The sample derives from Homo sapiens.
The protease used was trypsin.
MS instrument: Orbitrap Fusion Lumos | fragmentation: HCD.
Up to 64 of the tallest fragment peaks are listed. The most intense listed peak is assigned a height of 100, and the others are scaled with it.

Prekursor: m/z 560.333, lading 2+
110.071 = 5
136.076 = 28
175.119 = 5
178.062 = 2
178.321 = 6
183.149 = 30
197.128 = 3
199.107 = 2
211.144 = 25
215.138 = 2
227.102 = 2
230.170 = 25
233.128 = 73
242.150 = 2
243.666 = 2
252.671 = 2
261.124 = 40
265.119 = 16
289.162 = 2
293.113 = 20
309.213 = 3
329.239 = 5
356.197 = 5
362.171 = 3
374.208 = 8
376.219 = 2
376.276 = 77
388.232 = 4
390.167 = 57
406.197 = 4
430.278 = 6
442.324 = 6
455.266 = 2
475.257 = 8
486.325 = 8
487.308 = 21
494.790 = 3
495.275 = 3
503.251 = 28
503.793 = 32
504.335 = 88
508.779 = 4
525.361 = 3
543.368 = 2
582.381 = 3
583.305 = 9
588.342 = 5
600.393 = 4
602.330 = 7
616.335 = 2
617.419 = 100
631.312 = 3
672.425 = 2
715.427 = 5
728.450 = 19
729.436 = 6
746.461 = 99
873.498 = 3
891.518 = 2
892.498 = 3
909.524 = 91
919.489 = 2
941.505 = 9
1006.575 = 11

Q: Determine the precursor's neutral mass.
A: 1118.651 Da, i.e. (m/z − 1.00728) × 2.

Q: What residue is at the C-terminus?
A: That is lysine (K).

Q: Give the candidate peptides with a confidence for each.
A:
- LPYELQK[TMT6plex] | confident

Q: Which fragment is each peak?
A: y3 (617.419), y4 (746.461), y5 (909.524), y2 (504.335), y1 (376.276), int. PY-CO (233.128), int. PYE (390.167), int. PY (261.124), y6++ (503.793), a2 (183.149), imm Y (136.076), b4 (503.251), cleaved tag (230.170), b2 (211.144), y2-NH3 (487.308), int. YE (293.113), y4-H2O (728.450), int. YE-CO (265.119), y6 (1006.575), b3 (374.208), y2-H2O (486.325), a4 (475.257), y4-NH3 (729.436), a5 (588.342), b3-H2O (356.197), int. YEL (406.197), y3-NH3 (600.393), y5-NH3 (892.498), int. PYELQ (631.312), y6-NH3++ (495.275), y6-H2O++ (494.790), y5++ (455.266), int. LQ (242.150), b5 (616.335), y5-H2O (891.518)

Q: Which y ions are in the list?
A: y1, y2, y3, y4, y5 and y6.

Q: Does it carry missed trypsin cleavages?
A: Count: 0.

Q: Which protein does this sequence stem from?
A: Heat shock 70 kDa protein 4L (HSPA4L, O95757), residues 87 to 93.

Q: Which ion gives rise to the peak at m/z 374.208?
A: The m/z 374.208 peak is b3, meaning the first 3 residues (LPY), charge 1+.